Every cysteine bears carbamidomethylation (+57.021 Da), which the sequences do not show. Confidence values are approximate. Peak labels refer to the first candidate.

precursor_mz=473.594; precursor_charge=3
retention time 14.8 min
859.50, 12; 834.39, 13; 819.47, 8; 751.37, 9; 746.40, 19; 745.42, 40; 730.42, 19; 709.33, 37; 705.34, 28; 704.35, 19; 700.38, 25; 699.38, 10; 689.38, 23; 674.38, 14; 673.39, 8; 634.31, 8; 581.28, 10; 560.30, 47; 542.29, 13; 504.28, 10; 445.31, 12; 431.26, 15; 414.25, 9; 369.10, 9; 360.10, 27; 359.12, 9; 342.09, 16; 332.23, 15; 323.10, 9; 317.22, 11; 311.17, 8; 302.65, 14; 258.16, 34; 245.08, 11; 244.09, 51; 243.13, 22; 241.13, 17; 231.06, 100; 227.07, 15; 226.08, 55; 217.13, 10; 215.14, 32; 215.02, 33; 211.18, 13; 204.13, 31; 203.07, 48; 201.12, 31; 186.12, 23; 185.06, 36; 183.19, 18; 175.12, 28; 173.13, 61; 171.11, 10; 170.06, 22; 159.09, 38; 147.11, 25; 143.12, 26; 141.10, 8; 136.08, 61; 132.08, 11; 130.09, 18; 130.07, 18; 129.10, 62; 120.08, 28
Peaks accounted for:
y1 +K	147.11
y2 +G	204.13
y3 +I	317.22
y4 +N	431.26
y5 +E	560.30
y6 +I	673.39
b3 +KWV	414.25
y1-H2O	129.10
y1-NH3	130.09
y2-H2O	186.12
y5-H2O	542.29
imm. W	159.09
Candidates, best first:
  KWVSSTGIENIGK	almost certain
Modifications: none; Elemental formula: C63H103N17O20; Explained intensity: 20%; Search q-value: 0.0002; Protein match: Ribulose bisphosphate carboxylase/oxygenase activase, chloroplastic (LOC100836073, I1IJ15); Protein's organism: Brachypodium distachyon; Neutral mass: 1417.760 Da; Order not shown by the fragments: K1-V3, S4-G7

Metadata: Species sampled: Brachypodium distachyon. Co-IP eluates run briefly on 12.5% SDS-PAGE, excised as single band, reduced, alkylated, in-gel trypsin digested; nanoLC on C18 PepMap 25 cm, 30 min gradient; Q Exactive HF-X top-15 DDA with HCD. Conditions of this sample: material: leaf; health: healthy; extract: co-immunoprecipitation eluate, in-gel trypsin digest. Digestion enzyme: trypsin. The fragmentation method was HCD.